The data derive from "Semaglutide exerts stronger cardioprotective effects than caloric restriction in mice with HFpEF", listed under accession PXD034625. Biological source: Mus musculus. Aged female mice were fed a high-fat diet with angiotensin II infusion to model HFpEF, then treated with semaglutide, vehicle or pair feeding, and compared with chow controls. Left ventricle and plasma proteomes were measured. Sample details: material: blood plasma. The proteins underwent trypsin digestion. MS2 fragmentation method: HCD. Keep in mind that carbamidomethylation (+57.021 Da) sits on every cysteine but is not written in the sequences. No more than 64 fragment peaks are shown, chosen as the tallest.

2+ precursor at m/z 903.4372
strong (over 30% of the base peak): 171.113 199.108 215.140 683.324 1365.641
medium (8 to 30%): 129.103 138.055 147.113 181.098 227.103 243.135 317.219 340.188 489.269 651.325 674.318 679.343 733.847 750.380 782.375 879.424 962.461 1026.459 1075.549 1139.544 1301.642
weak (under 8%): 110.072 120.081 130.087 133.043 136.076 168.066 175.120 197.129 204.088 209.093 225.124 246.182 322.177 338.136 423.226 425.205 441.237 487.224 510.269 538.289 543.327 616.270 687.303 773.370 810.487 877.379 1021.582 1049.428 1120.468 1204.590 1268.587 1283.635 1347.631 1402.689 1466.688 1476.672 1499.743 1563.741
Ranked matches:
1. ELPTPELM[+15.9949]EAW[+3.9949]GDAVK (fairly confident)
Modifications: oxidation on M8 and oxidation to kynurenine on W11 | Formula: C79H124N18O28S | Cleavages seen: 13 of 15 | Protein: Complement component C8 beta chain (C8b, Q8BH35) | Position in protein: 441-456 | Neutral mass: 1804.860 Da
Peak identities: y12++ (683.32), y12 (1365.64), int(PT) (199.11), int(AV) (171.11), a2 (215.14), y12-CH4SO (1301.64), int(PE) (227.10), y10 (1139.54), y9 (1026.46), y1 (147.11), y12-CH4SO++ (651.33), y8 (879.42), y7 (750.38), b3 (340.19), y14++ (782.38), y12-H2O++ (674.32), b2 (243.14), y9-CH4SO (962.46), y6 (679.34), y13++ (733.85), y10-CH4SO (1075.55), y3 (317.22), int(PT-H2O) (181.10), y1-H2O (129.10), y5 (489.27), y14 (1563.74), y11 (1268.59), y1-NH3 (130.09), y14-CH4SO (1499.74), int(PELM[+15.9949]) (487.22), y2 (246.18), b4-H2O (423.23), int(PTPE) (425.21), y13 (1466.69), int(PELM[+15.9949]EA) (687.30), b2-H2O (225.12), y14-H2O++ (773.37), y12-H2O (1347.63), y13-CH4SO (1402.69), b3-H2O (322.18), b5 (538.29), int(PELM[+15.9949]E) (616.27), y11-CH4SO (1204.59), int(PE-H2O) (209.09), b4 (441.24)